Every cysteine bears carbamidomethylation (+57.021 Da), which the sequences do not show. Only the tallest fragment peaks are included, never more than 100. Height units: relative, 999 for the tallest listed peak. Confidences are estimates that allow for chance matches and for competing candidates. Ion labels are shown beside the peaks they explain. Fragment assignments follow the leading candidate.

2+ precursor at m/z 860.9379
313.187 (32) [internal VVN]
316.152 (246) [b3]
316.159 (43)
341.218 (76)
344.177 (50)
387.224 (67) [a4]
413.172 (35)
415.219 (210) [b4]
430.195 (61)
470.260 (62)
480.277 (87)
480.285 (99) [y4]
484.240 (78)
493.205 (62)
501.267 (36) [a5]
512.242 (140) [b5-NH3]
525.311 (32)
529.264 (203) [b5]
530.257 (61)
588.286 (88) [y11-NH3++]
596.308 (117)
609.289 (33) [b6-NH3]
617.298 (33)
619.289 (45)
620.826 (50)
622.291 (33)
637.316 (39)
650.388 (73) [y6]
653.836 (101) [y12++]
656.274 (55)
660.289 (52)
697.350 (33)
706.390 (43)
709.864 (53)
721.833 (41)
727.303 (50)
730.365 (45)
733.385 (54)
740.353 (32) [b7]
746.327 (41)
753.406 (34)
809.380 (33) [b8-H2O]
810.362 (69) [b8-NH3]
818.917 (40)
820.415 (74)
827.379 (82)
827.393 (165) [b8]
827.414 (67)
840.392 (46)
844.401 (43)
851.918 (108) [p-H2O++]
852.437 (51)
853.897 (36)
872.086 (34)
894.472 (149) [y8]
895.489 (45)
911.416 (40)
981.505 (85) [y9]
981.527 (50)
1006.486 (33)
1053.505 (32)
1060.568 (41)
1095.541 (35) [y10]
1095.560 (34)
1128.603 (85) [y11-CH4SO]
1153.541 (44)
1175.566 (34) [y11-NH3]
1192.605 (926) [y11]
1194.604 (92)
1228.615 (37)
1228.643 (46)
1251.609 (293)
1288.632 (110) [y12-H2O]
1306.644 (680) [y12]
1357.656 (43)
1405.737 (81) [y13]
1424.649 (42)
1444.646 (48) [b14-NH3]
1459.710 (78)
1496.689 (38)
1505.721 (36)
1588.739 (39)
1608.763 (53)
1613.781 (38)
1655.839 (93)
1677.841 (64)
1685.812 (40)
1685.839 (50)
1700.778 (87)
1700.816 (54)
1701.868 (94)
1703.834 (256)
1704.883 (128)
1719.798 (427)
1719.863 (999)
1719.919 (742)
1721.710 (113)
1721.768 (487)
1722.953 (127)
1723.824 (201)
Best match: TDVVNPNSPM[+15.9949]GLGYLK
How sure: 0.99
Alternative assignments: none found
Mods: oxidation on M10
Theoretical neutral mass: 1719.8502 Da
Mass error: +6.4 ppm
Share of listed intensity explained: 36%
Cleavages seen: 8 of 15
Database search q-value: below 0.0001
Taxon: Chryseobacterium nematophagum
Precursor neutral mass: 1719.861 Da
Residues the ladder does not order: T1-V3, P9-M10, G11-L12, G13-K16

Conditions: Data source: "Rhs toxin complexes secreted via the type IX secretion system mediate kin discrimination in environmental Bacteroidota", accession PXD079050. Sample origin: Chryseobacterium nematophagum. Experimental condition: material: culture supernatant (secreted proteins); time: overnight culture; extract: TCA precipitation. Cleavage enzyme: trypsin. Instrument for these spectra: timsTOF HT.